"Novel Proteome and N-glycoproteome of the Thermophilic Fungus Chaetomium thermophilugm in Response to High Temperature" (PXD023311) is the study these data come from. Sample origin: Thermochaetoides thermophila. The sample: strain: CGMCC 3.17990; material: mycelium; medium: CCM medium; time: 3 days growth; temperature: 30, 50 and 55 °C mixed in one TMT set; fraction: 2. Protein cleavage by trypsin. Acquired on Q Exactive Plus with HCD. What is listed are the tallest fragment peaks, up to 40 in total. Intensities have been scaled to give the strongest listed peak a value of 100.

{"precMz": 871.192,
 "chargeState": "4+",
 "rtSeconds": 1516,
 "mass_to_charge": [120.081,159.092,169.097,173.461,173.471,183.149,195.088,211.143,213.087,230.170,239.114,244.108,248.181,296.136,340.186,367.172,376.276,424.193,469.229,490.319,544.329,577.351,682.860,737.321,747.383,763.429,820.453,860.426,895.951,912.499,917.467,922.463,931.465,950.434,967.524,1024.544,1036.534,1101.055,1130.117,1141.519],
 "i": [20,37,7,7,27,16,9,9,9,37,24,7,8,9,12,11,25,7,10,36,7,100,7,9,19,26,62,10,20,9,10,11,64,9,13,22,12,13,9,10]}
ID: THGAGPTDNVGK[+229.1629]EPEAAPIEEQGFGWSNK[+229.1629] (0.99)
Calculated mass: 3480.7316 Da | Cleavages seen: 20 of 28 | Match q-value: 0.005 | Species: Chaetomium thermophilum | Observed mass: 3480.739 Da
Peak annotations: 120.081: F immonium, 159.092: W immonium, 169.097: internal AP, 183.149: internal PI-CO, 195.088: internal HG, 211.143: internal PI, 230.170: intact tag, 239.114: b2, 244.108: internal GW, 296.136: b3, 340.186: internal PIE, 367.172: b4, 376.276: y1, 424.193: b5, 469.229: internal PIEE, 490.319: y2, 544.329: internal GK[+229.1629]E, 577.351: y3, 682.860: b12²⁺, 737.321: b8, 747.383: b13²⁺, 763.429: y4, 820.453: y5, 860.426: b15²⁺, 895.951: b16²⁺, 922.463: b17-H2O²⁺, 931.465: b17²⁺, 950.434: b10, 967.524: y6, 1024.544: y7, 1036.534: b19²⁺, 1101.055: b20²⁺